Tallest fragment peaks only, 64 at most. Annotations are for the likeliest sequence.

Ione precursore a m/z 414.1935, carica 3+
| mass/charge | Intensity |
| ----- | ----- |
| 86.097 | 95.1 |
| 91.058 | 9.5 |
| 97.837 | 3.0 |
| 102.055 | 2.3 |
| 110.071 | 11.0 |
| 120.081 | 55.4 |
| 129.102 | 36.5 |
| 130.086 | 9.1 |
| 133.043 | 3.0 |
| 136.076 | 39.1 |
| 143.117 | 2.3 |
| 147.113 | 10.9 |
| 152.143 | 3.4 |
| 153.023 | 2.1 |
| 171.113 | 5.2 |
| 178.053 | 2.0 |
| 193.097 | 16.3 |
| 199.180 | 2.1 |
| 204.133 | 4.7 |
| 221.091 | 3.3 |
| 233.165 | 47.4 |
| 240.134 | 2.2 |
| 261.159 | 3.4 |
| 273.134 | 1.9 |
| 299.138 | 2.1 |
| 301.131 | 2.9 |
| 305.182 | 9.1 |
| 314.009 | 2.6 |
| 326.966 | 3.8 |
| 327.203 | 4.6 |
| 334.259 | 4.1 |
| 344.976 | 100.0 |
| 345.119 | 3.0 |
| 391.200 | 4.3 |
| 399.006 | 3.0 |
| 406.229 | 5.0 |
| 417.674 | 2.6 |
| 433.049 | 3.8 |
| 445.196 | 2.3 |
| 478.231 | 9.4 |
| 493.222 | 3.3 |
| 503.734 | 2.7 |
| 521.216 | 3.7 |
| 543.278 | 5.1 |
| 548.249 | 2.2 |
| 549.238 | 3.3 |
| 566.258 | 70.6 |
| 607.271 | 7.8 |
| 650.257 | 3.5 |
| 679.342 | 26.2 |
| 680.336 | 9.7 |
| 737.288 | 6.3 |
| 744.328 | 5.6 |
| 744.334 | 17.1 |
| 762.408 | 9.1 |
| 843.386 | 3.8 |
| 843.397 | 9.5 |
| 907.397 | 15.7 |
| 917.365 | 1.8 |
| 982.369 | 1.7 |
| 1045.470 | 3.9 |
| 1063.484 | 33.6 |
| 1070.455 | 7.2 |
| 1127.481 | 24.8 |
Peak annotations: {"y1+ +K": 147.113, "y3+ +PM[Oxidation]": 391.200, "y4+ +S": 478.231, "y5+ +E": 607.271, "y6+ +H": 744.334, "y7+ +Y": 907.397, "y8+ +Y": 1070.455, "y9+ +G": 1127.481, "b2+ +LG": 171.113, "y1-H2O+": 129.102, "y1-NH3+": 130.086, "y3-CH4SO+": 327.203, "y5-CH4SO+": 543.278, "y6-CH4SO+": 680.336, "y7-CH4SO+": 843.397, "y7-H2O++": 445.196, "y9-CH4SO+": 1063.484, "a2+": 143.117, "int. GYYH": 521.216, "Imm-L/I": 86.097, "Imm-E": 102.055, "Imm-H": 110.071, "Imm-Y": 136.076}
Potential peptides:
- LGYYHESPM[Oxidation]K | 99%
Formula: C56H81N13O17S
Calculated mass: 1239.5594 Da
Error: -0.6 ppm
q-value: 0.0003
Measured neutral mass: 1239.559 Da

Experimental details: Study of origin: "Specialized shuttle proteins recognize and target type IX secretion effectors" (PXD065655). The sample was obtained from Flavobacterium johnsoniae. Experimental condition: strain: CJ1827 (streptomycin-resistant derivative of ATCC 17061); material: cell lysate; medium: Casitone Yeast Extract (CYE); extract: anti-GFP co-immunoprecipitation after DSSO cross-linking. enzyme=trypsin. Instrument | Q Exactive Plus. Charge deconvolution was applied to those fragments whose charge was readable.